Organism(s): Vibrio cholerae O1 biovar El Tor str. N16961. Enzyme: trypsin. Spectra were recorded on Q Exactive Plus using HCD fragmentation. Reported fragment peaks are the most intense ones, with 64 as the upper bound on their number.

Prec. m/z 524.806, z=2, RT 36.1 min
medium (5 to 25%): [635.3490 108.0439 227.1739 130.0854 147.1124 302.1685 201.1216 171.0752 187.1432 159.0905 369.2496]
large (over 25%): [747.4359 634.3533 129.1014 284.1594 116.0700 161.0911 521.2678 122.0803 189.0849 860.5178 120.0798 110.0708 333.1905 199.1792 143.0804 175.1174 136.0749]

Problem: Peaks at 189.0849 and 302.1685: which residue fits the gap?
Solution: Difference 113.0836, in line with leucine or isoleucine (L/I) (residue mass 113.0841).

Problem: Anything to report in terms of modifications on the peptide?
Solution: The answer is no.

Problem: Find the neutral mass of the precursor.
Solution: Mass (neutral) 1047.597 Da, computed as (m/z − 1.00728) × 2.

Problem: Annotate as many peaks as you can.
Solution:
ion	m/z
y1	147.1124
y2	333.1905
y4	521.2678
y5	634.3533
y6	747.4359
y7	860.5178
b2	189.0849
b3	302.1685
y1-H2O	129.1014
y1-NH3	130.0854
b2-H2O	171.0752
b3-H2O	284.1594
a2	161.0911
int(II-CO)	199.1792
int(LS)	201.1216
int(II)	227.1739
immonium W	159.0905

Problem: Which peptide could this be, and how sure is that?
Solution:
* STIILSTWK 0.99